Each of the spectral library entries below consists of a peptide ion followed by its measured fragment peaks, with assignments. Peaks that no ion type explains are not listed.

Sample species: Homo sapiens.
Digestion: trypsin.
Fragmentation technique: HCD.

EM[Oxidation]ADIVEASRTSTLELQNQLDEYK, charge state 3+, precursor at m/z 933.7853
101.0712 11 Q immonium
102.0555 8 a1+
129.1024 13 y1-H2O+
130.0862 9 y1-NH3+
136.0759 24 Y immonium
147.1131 28 y1+
187.0711 7 internal AD
201.1233 31 internal DI-CO
213.0864 21 b2-CH4SO+
229.1181 12 internal DI
242.1506 8 internal LQ
243.1327 8 internal LE
259.0742 77 b2-H2O+
277.0853 31 b2+
310.1761 27 y2+
330.1118 40 b3-H2O+
421.2072 12 y3-H2O+
439.2195 21 y3+
445.1385 92 b4-H2O+
463.1512 7 b4+
554.2473 26 y4+
558.2244 33 b5-H2O+
657.2906 10 b6-H2O+
795.3794 9 y6+
909.4269 31 y7+
919.4530 8 y15++
998.4933 35 y17++
1037.4773 28 y8+
1054.0045 11 y18-H2O++
1054.5236 9 y18-NH3++
1063.0267 60 y18++
1112.5609 64 y19++
1113.0615 100 y19++ isotope
1150.5552 11 y9+
1169.0875 28 y20++
1226.6040 10 y21++
1262.1139 31 y22++
1279.6218 24 y10+
Confidence: 0.99

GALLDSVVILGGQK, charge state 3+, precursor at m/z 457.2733
101.0714 31 a2+
115.0503 6 internal GG
129.0656 15 b2+
129.1023 27 y1-H2O+
130.0867 11 y1-NH3+
147.1126 19 y1+
171.1132 7 internal LG
185.1647 19 internal VI-CO
186.0873 6 internal GQ
199.1801 32 internal LL-CO
201.1232 8 internal LD-CO
213.1591 9 internal VI
227.1752 13 internal LL
228.1348 6 internal LGG
229.1183 7 internal LD
242.1493 27 b3+
257.1603 6 y2-H2O+
258.1444 12 y2-NH3+
275.1708 7 y2+
315.1680 7 y3-NH3+
332.1943 12 y3+
342.2028 10 internal LLD
356.1945 6 internal LGGQ
389.2139 100 y4+
401.2037 6 internal DSVV
470.2628 7 b5+
502.2984 80 y5+
557.2917 7 b6+
615.3810 53 y6+
638.3540 7 b7-H2O+
714.4495 33 y7+
Confidence: 0.99